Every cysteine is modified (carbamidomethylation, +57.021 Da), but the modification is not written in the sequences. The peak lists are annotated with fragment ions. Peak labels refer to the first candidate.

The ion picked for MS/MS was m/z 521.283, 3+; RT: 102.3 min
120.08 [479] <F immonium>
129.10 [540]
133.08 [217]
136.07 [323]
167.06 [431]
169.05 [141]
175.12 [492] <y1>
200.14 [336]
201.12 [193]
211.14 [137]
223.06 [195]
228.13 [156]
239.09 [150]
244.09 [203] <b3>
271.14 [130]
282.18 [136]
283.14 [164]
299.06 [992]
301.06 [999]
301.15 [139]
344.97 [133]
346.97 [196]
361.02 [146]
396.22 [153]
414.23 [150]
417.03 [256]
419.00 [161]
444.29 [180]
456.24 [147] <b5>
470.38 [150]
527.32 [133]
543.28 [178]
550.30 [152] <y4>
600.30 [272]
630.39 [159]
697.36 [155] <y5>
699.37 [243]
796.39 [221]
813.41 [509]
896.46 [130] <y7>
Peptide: AGDIVPLAQFFLDR (fairly confident)
Molecular formula: C73H112N18O20
Intensity explained: 17%
Backbone bonds with an ion: 6 of 13
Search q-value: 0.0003
Protein match: Transcriptional regulatory protein ZraR (zraR, A0A0K2GGP2)
Protein positions: 318-331
Protein's organism: Nitrospira moscoviensis
Residues whose order the peaks leave open: A1-D3, I4-V5, P6-L7, A8-Q9, F11-D13

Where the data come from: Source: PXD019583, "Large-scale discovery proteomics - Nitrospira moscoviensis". The specimen is from Nitrospira moscoviensis. The sample: run type: fraction series; strain: M-1; genome: NZ_CP011801.1; material: cells; medium: NOB mineral salts medium with nitrite; setting: membrane bioreactor, steady state; extract: soluble protein fraction, high pH reversed-phase fractionated; fraction: high pH fraction 6. Proteolysis: trypsin. Mass spectrometer used: Q Exactive.